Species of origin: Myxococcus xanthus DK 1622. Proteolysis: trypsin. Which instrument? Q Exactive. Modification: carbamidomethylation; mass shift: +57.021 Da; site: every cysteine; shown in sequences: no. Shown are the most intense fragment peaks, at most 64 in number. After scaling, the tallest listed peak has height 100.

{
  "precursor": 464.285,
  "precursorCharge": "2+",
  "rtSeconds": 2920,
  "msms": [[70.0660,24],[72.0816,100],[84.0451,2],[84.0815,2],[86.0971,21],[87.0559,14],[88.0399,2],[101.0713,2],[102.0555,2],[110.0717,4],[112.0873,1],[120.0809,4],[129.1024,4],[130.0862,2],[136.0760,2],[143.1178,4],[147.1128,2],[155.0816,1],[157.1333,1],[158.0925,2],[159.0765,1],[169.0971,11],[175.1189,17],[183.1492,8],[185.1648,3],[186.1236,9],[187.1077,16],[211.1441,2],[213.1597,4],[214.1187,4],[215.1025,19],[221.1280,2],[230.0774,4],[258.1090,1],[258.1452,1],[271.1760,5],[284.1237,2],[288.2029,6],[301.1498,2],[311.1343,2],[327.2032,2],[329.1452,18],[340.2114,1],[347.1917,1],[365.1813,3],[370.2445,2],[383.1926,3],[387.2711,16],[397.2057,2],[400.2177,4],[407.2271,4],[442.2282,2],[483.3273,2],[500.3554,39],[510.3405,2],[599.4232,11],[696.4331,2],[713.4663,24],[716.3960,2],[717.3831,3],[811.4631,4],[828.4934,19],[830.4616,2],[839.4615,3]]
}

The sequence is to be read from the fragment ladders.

Converting the precursor at m/z 464.285 (2+) to neutral mass gives 926.555 Da.

With water plus a proton (19.018) as the starting point, the y ladder from the C-terminus reads:
y1 175.1189: +156.1011 = R
y2 288.2029: +113.0840 = L/I
y3 387.2711: +99.0682 = V
y4 500.3554: +113.0843 = L/I
y5 599.4232: +99.0678 = V
y6 713.4663: +114.0431 = N
y7 828.4934: +115.0271 = D
Going from the last y ion to the whole peptide (MH+): 99.07 = V

b ions read from the N-terminal end; the starting point is a proton (1.007):
b2 215.1025: +214.0952 = a gap that fits D + V (order open)
b3 329.1452: +114.0427 = N

Spectrum assigned to VDNVLVLR (calc. 926.555 Da). The steps do not tell L from I, so the letters chosen there are not shown by the ladders.

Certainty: 99%
Ions assigned: [(72.0816, "immonium V"), (500.3554, "y4"), (713.4663, "y6"), (86.0971, "immonium L/I"), (828.4934, "y7"), (215.1025, "b2"), (329.1452, "b3"), (175.1189, "y1"), (187.1077, "a2"), (387.2711, "y3"), (87.0559, "immonium N"), (599.4232, "y5"), (186.1236, "internal-NV-CO"), (288.2029, "y2"), (271.1760, "y2-NH3"), (811.4631, "y7-NH3"), (214.1187, "internal-NV"), (230.0774, "internal-DN"), (213.1597, "internal-VL"), (185.1648, "internal-VL-CO"), (301.1498, "a3"), (696.4331, "y6-NH3"), (327.2032, "internal-NVL"), (158.0925, "y1-NH3"), (88.0399, "immonium D"), (370.2445, "y3-NH3"), (442.2282, "internal-DNVL"), (311.1343, "b3-H2O"), (483.3273, "y4-NH3"), (112.0873, "immonium R-NH3")]